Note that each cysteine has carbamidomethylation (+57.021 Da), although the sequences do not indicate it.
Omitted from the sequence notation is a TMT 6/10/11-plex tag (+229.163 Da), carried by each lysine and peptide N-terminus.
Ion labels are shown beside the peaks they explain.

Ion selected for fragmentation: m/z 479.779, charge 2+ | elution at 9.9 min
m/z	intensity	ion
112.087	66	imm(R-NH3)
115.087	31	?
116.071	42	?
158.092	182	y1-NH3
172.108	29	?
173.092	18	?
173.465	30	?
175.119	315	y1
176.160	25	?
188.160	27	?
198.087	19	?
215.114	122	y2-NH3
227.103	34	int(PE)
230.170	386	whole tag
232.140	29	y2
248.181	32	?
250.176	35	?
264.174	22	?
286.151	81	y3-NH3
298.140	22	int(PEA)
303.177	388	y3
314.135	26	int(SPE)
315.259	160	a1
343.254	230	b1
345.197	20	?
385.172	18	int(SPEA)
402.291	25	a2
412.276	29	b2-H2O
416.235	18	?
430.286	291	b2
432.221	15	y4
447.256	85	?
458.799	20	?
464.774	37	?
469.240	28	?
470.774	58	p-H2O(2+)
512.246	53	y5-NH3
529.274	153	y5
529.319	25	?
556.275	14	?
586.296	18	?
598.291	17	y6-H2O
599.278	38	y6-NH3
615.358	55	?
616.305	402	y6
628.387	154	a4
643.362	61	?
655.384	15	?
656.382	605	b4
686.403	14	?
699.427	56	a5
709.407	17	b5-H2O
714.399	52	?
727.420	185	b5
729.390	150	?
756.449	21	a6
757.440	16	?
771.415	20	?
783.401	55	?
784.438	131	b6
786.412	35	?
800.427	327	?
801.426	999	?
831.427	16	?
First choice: ISPEAGR
How sure: 99%
Could also be: none found
PTMs: only the fixed ones | Theoretical neutral mass: 957.5446 Da | Source protein: Caffeine-induced death protein Cid2 (CTHT_0031540, G0S4M5) | Species: Chaetomium thermophilum | Precursor neutral mass: 957.543 Da | Residues the ladder does not order: none

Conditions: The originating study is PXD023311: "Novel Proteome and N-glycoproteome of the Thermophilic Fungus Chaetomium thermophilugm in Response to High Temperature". The analysed material came from Thermochaetoides thermophila. The proteins were cleaved with trypsin. Note that the data were acquired on Q Exactive Plus with HCD fragmentation.